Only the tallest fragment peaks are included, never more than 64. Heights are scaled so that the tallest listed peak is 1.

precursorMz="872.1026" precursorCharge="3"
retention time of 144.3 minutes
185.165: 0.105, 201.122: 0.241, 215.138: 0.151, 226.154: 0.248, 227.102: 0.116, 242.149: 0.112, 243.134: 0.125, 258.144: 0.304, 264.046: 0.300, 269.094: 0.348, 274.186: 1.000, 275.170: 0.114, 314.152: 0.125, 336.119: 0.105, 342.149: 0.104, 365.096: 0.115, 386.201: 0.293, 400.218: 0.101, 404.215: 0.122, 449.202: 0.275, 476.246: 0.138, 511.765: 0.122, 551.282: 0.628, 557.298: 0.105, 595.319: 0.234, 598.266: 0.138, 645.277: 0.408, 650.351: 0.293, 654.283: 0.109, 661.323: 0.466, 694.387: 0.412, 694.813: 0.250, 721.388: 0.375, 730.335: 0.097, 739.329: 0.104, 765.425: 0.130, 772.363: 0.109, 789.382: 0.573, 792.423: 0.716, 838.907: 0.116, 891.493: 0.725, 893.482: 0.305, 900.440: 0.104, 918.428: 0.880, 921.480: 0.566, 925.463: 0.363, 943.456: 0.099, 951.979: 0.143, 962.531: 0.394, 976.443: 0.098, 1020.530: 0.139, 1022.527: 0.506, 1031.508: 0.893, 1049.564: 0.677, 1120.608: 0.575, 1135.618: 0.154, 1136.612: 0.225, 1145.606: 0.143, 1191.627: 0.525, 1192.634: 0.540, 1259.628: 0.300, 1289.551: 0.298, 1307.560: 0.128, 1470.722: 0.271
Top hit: TTAAHLVAQELGYDILEQNASDVR - 90%
Modifications: none
Formula: C112H180N32O40
Matched intensity: 42%
Source protein: Replication factor C subunit 1 (RFC1, P38630)
Residues: 360-383
Neutral mass: 2613.286 Da
Residues the ladder does not order: T1-L6, N19-A20, S21-D22, V23-R24
Peak assignments:
274.186 y(2)
1031.508 y(9)
918.428 y(8)
789.382 y(7)
1192.634 b(12)
1022.527 b(10)
661.323 y(6)
694.387 b(7)
925.463 y(16)^2
893.482 b(9)
1259.628 y(11)
449.202 internal LGYD
1470.722 b(14)
595.319 b(6)
1135.618 b(11)
215.138 internal EL-CO
476.246 y(4)
765.425 b(8)
243.134 internal EL
511.765 b(10)^2
772.363 y(7)-NH3
336.119 internal GYD

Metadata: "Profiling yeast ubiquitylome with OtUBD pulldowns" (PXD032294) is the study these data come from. The sample was taken from Saccharomyces cerevisiae. Sample conditions: material: whole cell lysate, affinity pulldown eluate; medium: YPD; time: mid-exponential phase. The sample was digested using trypsin. Mass spectrometer: Q Exactive.